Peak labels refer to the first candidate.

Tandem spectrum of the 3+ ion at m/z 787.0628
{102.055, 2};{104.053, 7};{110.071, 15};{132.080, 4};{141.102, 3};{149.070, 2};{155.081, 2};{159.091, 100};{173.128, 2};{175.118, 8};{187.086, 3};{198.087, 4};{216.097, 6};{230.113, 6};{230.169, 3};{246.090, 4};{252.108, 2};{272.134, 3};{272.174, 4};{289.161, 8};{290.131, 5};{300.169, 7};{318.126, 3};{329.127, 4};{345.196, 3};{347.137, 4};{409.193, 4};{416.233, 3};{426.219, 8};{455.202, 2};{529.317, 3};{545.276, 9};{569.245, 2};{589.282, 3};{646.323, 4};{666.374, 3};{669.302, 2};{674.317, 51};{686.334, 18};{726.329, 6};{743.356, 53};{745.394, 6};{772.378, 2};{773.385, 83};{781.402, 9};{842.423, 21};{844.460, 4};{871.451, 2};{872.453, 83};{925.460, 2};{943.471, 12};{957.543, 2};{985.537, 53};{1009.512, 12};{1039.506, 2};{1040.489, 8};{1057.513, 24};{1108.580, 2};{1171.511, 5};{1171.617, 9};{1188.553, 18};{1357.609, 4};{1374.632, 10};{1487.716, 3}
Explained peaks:
  175.118 y1 +R
  289.161 y2 +N
  426.219 y3 +H
  589.282 y4 +Y
  686.334 y5 +P
  743.356 y6 +G
  842.423 y7 +V
  943.471 y8 +T
  1057.513 y9 +N
  1188.553 y10 +M
  1374.632 y11 +W
  1487.716 y12 +L
  345.196 b1 +[TMT6plex]-D
  416.233 b2 +A
  545.276 b3 +E
  674.317 b4 +E
  773.385 b5 +V
  872.453 b6 +V
  985.537 b7 +L
  1171.617 b8 +W
  272.134 y2-NH3
  409.193 y3-NH3
  669.302 y5-NH3
  726.329 y6-NH3
  925.460 y8-H2O
  1039.506 y9-H2O
  1040.489 y9-NH3
  1357.609 y11-NH3
  646.323 a4
  745.394 a5
  844.460 a6
  957.543 a7
  155.081 int(GP)
  198.087 int(NT-H2O)
  216.097 int(NT)
  246.090 int(MN)
  252.108 int(HN)
  272.174 int(LW-CO)
  290.131 int(WM-CO)
  300.169 int(LW)
  318.126 int(WM)
  329.127 int(MNT-H2O)
  347.137 int(MNT)
  455.202 int(GPYH)
  102.055 imm E
  104.053 imm M
  110.071 imm H
  159.091 imm W
  230.169 cleaved tag
Best match: [TMT6plex]-DAEEVVLWMNTVGPYHNR
Estimated probability: 99%
Molecular formula: C102[13C]4H160N27[15N]O31S
Calculated monoisotopic mass: 2358.1630 Da
Share of listed intensity explained: 92%
Bond coverage: 17 of 17
From protein: Transmembrane 9 superfamily member (NEMVEDRAFT_v1g188125, A7SCC5)
Position in protein: 31-48
Organism: Nematostella vectensis
Residues whose order the peaks leave open: none

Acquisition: The sample comes from Nematostella vectensis. Conditions of this sample: material: decellularized mesoglea (extracellular matrix). Protease: trypsin. The peptides were measured on Q Exactive.